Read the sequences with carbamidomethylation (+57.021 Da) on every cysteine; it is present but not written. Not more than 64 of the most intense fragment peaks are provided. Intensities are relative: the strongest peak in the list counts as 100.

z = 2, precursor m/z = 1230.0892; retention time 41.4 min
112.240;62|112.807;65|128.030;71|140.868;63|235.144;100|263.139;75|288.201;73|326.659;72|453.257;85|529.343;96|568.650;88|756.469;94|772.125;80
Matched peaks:
* 235.14 = a2
* 263.14 = b2
* 288.20 = y2
* 529.34 = y4
* 756.47 = y6
Interpretation: VYEFGTNEDYQDELNILQLR
Assignment confidence: uncertain
Observed mass: 2458.164 Da

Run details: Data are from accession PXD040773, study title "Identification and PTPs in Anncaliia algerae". The material is from Anncaliia algerae. Sample conditions: material: purified polar tubes from germinated spores; extract: sequential extract: 2.5% SDS, then 2.5% SDS with 100 mM DTT. Digestion was done with trypsin. Spectra were recorded on Q Exactive HF using HCD fragmentation.